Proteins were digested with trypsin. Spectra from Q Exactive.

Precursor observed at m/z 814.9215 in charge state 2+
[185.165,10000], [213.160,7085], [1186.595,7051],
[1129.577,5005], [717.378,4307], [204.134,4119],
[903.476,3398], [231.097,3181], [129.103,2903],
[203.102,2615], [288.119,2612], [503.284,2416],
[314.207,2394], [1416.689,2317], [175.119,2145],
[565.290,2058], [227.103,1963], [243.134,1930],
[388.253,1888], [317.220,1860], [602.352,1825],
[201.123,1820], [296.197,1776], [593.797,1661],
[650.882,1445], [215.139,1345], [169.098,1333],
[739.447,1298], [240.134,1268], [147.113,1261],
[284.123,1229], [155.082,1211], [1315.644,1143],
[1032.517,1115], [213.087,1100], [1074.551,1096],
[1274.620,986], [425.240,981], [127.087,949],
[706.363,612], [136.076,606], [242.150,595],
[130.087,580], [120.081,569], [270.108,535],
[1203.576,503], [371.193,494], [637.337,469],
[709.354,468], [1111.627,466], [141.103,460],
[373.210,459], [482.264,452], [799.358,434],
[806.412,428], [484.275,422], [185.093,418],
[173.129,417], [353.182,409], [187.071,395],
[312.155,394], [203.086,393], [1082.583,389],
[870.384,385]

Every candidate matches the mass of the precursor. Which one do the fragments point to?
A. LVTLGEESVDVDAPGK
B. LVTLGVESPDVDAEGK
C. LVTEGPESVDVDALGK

The answer is C, LVTEGPESVDVDALGK. How many b and y ions match? 6 for A, 6 for B and 17 for C.

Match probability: 99%
Explained peaks: a2 = 185.165, b2 = 213.160, y12 = 1186.595, y11 = 1129.577, y7 = 717.378, y2 = 204.134, y9 = 903.476, int TE = 231.097, y1-18 = 129.103, int TE-28 = 203.102, int TEG = 288.119, y5 = 503.284, b3 = 314.207, y14 = 1416.689, y11^2 = 565.290, int PE = 227.103, y4 = 388.253, y3 = 317.220, y6 = 602.352, int VT = 201.123, b3-18 = 296.197, y12^2 = 593.797, y1 = 147.113, int EGP = 284.123, int GP = 155.082, y13 = 1315.644, y10 = 1032.517, int TE-18 = 213.087, b4-18 = 425.240, int GP-28 = 127.087, int ALG = 242.150, y1-17 = 130.087, int TEG-18 = 270.108, b5-18 = 482.264, precursor-17^2 = 806.412, int VT-28 = 173.129, int EG = 187.071